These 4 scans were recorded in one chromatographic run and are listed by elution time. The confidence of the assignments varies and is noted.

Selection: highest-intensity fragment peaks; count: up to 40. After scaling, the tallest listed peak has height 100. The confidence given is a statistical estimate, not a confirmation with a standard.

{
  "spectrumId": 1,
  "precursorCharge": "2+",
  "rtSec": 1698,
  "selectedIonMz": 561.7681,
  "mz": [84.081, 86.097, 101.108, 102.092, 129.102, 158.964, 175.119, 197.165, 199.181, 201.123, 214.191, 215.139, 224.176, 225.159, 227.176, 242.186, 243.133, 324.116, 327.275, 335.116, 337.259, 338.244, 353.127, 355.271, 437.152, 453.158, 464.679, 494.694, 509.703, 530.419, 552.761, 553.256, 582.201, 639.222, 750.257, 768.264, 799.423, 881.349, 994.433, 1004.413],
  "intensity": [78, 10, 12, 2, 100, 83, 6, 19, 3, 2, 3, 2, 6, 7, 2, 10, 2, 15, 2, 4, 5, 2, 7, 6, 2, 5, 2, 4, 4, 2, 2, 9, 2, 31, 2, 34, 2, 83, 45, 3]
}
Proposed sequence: KLLEGEEC[+45.9877]R
Confidence: good
Labelled peaks: Imm-K-17 = 84.081, Imm-L/I = 86.097, a1 = 101.108, y1 = 175.119, internal LL-28 = 199.181, a2 = 214.191, internal LE-28 = 215.139, b2-18 = 224.176, b2-17 = 225.159, internal LL = 227.176, b2 = 242.186, internal LE = 243.133, y2 = 324.116, a3 = 327.275, b3-18 = 337.259, b3-17 = 338.244, b3 = 355.271, y3 = 453.158, p-18^2 = 552.761, p-17^2 = 553.256, y4 = 582.201, y5 = 639.222, y6-18 = 750.257, y6 = 768.264, b7 = 799.423, y7 = 881.349, y8 = 994.433

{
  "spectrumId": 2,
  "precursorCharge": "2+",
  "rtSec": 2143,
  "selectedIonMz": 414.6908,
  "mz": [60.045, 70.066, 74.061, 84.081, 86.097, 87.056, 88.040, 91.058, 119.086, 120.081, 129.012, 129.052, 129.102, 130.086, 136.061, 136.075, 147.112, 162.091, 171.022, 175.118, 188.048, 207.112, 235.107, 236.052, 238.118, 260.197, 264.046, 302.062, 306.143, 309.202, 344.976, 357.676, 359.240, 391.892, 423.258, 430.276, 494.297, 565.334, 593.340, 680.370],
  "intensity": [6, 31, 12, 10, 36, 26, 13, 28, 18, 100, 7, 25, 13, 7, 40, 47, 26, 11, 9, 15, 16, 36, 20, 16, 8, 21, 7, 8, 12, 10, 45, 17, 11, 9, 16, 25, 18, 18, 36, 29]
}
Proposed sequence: NC[+45.9877]AAYLK
Confidence: good
Labelled peaks: Imm-K-17 = 84.081, Imm-L/I = 86.097, a1 = 87.056, y1-18 = 129.102, y1-17 = 130.086, Imm-Y = 136.075, y1 = 147.112, a2 = 236.052, y2 = 260.197, b2 = 264.046, internal AAY = 306.143, y3 = 423.258, y4 = 494.297, y5 = 565.334
Probable co-eluting peptide: FSYALAR, 2+, precursor 414.22. Ions: y1 = 175.118, b2 = 235.107, y3 = 359.240, y4 = 430.276, y5 = 593.340, y6 = 680.370

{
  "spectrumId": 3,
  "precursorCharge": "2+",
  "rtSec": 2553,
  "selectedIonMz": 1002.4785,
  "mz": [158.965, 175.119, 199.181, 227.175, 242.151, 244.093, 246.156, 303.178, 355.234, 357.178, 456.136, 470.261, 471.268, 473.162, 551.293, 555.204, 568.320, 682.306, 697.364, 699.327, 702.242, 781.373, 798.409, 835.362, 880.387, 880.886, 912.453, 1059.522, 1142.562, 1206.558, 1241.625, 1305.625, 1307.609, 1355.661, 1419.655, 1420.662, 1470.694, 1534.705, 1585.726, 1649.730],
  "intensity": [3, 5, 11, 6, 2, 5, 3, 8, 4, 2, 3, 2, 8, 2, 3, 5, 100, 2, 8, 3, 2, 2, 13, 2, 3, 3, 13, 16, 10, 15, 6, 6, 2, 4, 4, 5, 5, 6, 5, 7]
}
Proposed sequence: none found

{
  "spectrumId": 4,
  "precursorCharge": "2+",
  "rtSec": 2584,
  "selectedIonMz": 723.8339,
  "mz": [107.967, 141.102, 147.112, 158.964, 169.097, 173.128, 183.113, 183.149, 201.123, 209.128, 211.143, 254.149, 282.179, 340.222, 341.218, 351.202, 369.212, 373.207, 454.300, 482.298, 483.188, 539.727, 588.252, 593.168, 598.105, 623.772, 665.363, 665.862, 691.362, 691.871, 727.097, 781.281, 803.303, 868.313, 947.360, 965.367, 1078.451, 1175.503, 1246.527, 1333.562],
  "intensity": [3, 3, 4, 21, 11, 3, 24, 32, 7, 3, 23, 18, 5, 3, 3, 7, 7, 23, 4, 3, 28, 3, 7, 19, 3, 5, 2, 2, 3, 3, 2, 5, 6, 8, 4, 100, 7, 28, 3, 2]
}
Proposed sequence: LSAPLPSSC[+45.9877]GDPEK
Confidence: good
Labelled peaks: internal AP-28 = 141.102, y1 = 147.112, internal AP = 169.097, a2 = 173.128, b2-18 = 183.113, internal PL-28 = 183.149, b2 = 201.123, internal PL = 211.143, b3-18 = 254.149, internal APL = 282.179, a4 = 341.218, b4-18 = 351.202, b4 = 369.212, y3 = 373.207, a5 = 454.300, b5 = 482.298, y9^2 = 483.188, y10^2 = 539.727, y11^2 = 588.252, internal PSSC[+45.9877]GD = 593.168, y12^2 = 623.772, y7 = 781.281, y8 = 868.313, y9-18 = 947.360, y9 = 965.367, y10 = 1078.451, y11 = 1175.503, y12 = 1246.527, y13 = 1333.562

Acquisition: The sample is from Homo sapiens. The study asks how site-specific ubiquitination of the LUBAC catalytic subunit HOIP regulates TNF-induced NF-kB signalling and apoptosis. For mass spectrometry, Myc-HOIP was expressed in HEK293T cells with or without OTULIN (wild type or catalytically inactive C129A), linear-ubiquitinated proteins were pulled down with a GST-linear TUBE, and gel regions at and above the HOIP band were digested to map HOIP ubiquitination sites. Linear TUBE pulldown from HEK293T lysates, SDS-PAGE with silver staining, HOIP band and above excised, in-gel trypsin digestion; nanoLC C18 1 h gradient on Q Exactive Plus, data-dependent top12 HCD. Sample conditions: strain: HEK293T; material: cells; extract: GST-linear TUBE pulldown, in-gel tryptic digest. Protein digestion was performed with trypsin. Fragmentation method: HCD.